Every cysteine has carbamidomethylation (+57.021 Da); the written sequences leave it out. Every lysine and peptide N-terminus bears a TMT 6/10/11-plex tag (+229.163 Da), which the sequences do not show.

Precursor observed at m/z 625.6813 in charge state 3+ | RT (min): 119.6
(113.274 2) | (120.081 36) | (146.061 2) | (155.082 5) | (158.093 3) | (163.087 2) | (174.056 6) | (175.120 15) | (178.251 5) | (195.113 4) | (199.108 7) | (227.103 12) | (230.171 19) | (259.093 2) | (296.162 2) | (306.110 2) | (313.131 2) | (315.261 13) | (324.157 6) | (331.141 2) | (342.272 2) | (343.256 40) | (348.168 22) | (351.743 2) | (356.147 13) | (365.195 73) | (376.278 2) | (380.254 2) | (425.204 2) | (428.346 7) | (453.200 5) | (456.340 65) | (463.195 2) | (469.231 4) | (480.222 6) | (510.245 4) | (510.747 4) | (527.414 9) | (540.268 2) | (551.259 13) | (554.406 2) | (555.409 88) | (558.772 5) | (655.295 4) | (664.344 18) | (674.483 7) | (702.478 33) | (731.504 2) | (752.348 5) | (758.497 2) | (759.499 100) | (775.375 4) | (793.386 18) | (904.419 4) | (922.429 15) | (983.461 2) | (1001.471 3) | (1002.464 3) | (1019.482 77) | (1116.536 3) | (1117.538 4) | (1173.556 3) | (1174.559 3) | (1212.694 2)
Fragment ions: 175.120 is y1 +R, 365.195 is y2 +W(+3.99), 480.222 is y3 +D, 551.259 is y4 +A, 664.344 is y5 +L, 793.386 is y6 +E, 922.429 is y7 +E, 1019.482 is y8 +P, 510.245 is y8++, 1116.536 is y9 +P, 558.772 is y9++, 1173.556 is y10 +G, 343.256 is b1 +I, 456.340 is b2 +I, 555.409 is b3 +V, 702.478 is b4 +F, 759.499 is b5 +G, 158.093 is y1-NH3, 348.168 is y2-NH3, 463.195 is y3-NH3, 775.375 is y6-H2O, 904.419 is y7-H2O, 1001.471 is y8-H2O, 1002.464 is y8-NH3, 315.261 is a1, 428.346 is a2, 527.414 is a3, 674.483 is a4, 731.504 is a5, 155.082 is internal-GP, 195.113 is internal-PP, 199.108 is internal-PE-CO, 227.103 is internal-PE, 259.093 is internal-EE, 306.110 is internal-DW(+3.99), 324.157 is internal-PPE, 356.147 is internal-PEE, 453.200 is internal-PPEE, 469.231 is internal-PEEL, 540.268 is internal-PEELA, 655.295 is internal-PEELAD, 120.081 is Imm-F, 230.171 is cleaved tag, 510.747 is y8++ M+1, 1117.538 is y9 M+1, 1174.559 is y10 M+1
Match: IIVFGPPEELADW(+3.99)R - 0.90
PTMs: oxidation to kynurenine on W13; Calculated monoisotopic mass: 1874.0141 Da; Error: +4.3 ppm; From protein: Cof-like hydrolase (Dhaf_4730, B8FYX3); Location: 151-164; Species: Desulfitobacterium hafniense; Neutral mass: 1874.022 Da; Residues whose order the peaks leave open: none

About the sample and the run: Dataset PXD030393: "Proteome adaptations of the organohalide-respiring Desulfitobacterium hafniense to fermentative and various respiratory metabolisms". Biological source: Desulfitobacterium hafniense DCB-2. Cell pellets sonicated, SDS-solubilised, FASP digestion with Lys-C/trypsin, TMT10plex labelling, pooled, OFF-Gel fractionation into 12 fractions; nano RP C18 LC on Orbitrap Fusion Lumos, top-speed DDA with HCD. Recorded for this sample: strain: DCB-2; material: cells; extract: OFF-Gel peptide fraction; fraction: 01. Cleavage enzyme: trypsin. Instrument and fragmentation method: Orbitrap Fusion Lumos, HCD.